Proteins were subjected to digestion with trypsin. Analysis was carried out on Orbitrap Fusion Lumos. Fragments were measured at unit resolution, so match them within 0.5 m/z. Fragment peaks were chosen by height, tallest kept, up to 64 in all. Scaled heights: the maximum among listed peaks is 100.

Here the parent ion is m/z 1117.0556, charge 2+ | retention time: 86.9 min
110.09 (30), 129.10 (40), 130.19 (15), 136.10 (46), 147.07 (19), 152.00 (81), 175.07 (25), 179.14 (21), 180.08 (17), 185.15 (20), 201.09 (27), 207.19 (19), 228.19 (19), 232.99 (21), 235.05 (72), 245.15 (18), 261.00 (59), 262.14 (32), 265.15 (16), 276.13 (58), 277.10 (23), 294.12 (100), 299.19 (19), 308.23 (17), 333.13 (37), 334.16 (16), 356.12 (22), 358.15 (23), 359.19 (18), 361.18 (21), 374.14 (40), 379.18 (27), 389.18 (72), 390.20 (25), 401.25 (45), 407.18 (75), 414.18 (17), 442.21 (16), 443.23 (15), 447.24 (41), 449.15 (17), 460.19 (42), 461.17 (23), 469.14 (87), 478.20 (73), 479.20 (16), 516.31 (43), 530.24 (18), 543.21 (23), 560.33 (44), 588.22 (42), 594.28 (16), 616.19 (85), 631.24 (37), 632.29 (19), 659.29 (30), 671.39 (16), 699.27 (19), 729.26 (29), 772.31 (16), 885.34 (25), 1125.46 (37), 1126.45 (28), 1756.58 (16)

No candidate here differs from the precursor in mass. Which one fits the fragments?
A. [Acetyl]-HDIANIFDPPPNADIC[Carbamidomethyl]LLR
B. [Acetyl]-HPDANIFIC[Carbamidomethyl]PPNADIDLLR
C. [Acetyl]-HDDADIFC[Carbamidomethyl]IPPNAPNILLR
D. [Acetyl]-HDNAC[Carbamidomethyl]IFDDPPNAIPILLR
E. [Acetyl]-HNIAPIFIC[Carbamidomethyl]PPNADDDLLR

Option: E; peptide: [Acetyl]-HNIAPIFIC[Carbamidomethyl]PPNADDDLLR. How many b and y ions match? 4 for A, 7 for B, 3 for C, 3 for D and 9 for E.

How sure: 0.85
Peak identities:
110.09	immonium H
152.00	a1
175.07	y1
180.08	b1
276.13	b2-18
294.12	b2
379.18	a3
389.18	b3-18
401.25	y3
407.18	b3
460.19	b4-18
478.20	b4
479.20	b4 isotope
516.31	y4
631.24	y5
632.29	y5 isotope
671.39	b6-17
729.26	y6-17
1125.46	y10
1126.45	y10 isotope